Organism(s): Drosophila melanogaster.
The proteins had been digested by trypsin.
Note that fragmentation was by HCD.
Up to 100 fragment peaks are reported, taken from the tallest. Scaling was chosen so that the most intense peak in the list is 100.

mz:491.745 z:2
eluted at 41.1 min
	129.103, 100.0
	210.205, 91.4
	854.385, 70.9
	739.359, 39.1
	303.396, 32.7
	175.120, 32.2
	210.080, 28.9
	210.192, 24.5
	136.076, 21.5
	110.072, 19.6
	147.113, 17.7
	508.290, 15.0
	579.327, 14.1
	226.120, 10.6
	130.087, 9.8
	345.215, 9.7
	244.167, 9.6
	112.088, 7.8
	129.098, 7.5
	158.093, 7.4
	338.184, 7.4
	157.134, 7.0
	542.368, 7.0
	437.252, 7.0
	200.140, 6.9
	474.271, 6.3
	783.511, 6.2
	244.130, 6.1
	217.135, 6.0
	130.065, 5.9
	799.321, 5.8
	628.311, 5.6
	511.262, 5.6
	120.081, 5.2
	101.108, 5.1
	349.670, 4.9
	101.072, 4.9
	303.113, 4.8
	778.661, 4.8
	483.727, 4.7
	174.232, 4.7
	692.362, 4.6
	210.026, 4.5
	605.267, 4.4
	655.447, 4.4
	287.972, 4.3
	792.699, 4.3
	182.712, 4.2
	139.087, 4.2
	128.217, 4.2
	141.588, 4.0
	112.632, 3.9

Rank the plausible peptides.
1) KDC[Carbamidomethyl]AAVYR (99%)

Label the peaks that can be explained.
854.385	y7
739.359	y6
175.120	y1
136.076	imm. Y
508.290	y4
579.327	y5
226.120	b2-H2O
112.088	imm. R-NH3
158.093	y1-NH3
338.184	y2
437.252	y3
244.130	b2
101.108	a1
303.113	internal-C[Carbamidomethyl]AA

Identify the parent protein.
RE37361p (Sardh, Q8IGS5), residues 724 to 731 (not unique: other genes encoding it, 1).

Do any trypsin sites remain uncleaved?
The count is 1, after K1.

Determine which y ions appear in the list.
y1, y2, y3, y4, y5, y6 and y7.